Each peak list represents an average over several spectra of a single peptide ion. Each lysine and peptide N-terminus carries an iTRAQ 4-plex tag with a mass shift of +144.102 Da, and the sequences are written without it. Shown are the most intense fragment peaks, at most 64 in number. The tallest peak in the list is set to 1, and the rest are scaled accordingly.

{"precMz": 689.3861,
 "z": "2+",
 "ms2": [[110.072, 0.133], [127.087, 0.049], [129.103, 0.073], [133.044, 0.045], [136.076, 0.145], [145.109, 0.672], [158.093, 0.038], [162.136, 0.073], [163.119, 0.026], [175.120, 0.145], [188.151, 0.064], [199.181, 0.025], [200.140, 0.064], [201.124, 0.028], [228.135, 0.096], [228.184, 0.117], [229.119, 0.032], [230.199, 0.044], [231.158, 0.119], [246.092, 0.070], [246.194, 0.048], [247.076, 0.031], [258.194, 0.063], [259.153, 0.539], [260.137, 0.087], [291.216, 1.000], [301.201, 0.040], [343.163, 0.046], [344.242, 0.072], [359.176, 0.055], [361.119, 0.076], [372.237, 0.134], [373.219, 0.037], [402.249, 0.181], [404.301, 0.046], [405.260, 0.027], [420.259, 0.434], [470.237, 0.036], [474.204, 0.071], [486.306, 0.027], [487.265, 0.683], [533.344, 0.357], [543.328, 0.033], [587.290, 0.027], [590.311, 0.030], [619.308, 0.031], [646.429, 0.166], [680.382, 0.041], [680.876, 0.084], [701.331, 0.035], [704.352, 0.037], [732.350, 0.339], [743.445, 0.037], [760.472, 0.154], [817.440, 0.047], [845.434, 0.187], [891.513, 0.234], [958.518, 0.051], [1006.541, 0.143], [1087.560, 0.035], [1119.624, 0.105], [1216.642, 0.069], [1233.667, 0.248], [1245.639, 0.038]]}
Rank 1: NLDMNLLEK - confident, 99%
Share of listed intensity explained: 77%; Backbone bonds with an ion: 8 of 8
Peak identities: 291.216 (y(1) +K), 420.259 (y(2) +E), 533.344 (y(3) +L), 646.429 (y(4) +L), 760.472 (y(5) +N), 891.513 (y(6) +M), 1006.541 (y(7) +D), 1119.624 (y(8) +L), 259.153 (b(1) +N), 372.237 (b(2) +L), 487.265 (b(3) +D), 732.350 (b(5) +MN), 845.434 (b(6) +L), 958.518 (b(7) +L), 1087.560 (b(8) +E), 402.249 (y(2)-18), 743.445 (y(5)-17), 470.237 (b(3)-17), 231.158 (a(1)), 344.242 (a(2)), 704.352 (a(5)), 817.440 (a(6)), 680.382 (prec-18(2+)), 680.876 (prec-17(2+)), 200.140 (int. NL-28), 201.124 (int. LD-28), 228.135 (int. NL), 229.119 (int. LD), 246.092 (int. MN), 247.076 (int. DM), 359.176 (int. MNL), 361.119 (int. DMN), 474.204 (int. LDMN), 145.109 (whole tag)

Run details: The sample was prepared from Plasmodium falciparum. Fragmentation was carried out by HCD.